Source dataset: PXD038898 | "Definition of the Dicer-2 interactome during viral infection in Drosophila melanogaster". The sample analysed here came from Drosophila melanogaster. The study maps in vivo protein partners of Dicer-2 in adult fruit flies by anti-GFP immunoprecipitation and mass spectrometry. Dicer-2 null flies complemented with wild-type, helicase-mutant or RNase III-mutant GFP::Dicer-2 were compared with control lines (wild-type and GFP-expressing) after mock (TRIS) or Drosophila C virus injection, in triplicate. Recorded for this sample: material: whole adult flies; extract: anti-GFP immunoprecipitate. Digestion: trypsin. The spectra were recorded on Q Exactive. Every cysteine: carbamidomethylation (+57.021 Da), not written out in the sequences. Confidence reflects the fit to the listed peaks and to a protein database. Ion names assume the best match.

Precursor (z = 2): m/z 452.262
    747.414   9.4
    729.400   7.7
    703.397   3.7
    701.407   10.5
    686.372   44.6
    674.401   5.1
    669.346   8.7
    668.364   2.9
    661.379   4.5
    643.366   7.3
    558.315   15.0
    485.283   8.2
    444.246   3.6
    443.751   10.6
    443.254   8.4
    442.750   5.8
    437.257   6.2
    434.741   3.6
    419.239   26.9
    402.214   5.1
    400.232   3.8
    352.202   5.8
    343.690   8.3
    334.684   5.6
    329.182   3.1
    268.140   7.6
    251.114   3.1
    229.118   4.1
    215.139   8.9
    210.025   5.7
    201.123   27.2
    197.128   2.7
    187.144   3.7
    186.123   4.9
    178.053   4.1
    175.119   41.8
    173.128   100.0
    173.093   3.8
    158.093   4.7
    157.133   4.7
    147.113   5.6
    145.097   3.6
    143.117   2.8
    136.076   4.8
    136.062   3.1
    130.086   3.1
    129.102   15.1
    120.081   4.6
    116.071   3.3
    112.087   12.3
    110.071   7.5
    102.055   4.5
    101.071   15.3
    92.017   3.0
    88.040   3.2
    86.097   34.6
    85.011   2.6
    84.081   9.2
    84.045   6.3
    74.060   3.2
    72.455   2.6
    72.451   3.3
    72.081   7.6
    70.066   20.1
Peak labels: 175.119 [y1 +R], 419.239 [y3 +PF], 703.397 [y5 +QR], 352.202 [y5^2+], 201.123 [b2 +SI], 329.182 [b3 +Q], 485.283 [b4 +R], 729.400 [b6 +PF], 158.093 [y1-NH3], 402.214 [y3-NH3], 558.315 [y4-NH3], 686.372 [y5-NH3], 343.690 [y5-NH3^2+], 400.232 [y6-NH3^2+], 173.128 [a2], 701.407 [a6], 443.254 [parent-H2O^2+], 443.751 [parent-NH3^2+], 70.066 [immonium P], 84.045 [immonium Q-NH3], 86.097 [immonium L/I], 101.071 [immonium Q], 112.087 [immonium R-NH3], 120.081 [immonium F]
Likeliest peptide: SIQRPFR (fair)
Neutral mass: 902.509 Da